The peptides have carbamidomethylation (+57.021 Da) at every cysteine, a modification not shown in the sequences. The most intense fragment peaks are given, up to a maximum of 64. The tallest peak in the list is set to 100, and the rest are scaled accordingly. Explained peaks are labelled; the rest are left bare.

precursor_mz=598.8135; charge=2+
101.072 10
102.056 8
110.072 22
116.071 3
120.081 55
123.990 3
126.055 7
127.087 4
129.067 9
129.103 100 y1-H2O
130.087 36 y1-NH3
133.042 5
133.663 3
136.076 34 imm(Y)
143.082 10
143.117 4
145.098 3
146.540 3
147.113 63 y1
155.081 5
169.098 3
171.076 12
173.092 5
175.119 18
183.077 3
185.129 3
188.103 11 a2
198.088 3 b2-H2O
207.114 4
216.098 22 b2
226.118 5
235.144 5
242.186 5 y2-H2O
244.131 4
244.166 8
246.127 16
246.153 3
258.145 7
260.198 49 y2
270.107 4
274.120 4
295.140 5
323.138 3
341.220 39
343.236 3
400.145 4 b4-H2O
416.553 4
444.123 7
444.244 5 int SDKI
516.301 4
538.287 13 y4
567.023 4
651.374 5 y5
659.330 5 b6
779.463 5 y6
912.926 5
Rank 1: NTSDKIYDLK
Match confidence: confident, 99%
PTMs: none | Formula: C52H85N13O19 | Monoisotopic mass: 1195.6085 Da | Mass error: +3.3 ppm | Intensity explained: 52% | Protein match: Guanylate cyclase domain-containing protein (HMPREF9195_00536, A0AA87NSV4) | Order not fixed by the main ion series: N1-T2, S3-D4, Y7-D8

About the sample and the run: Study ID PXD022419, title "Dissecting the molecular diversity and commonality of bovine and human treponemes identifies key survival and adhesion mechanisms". Experimental condition: material: cell pellet. The digestion used trypsin. The instrument was Q Exactive.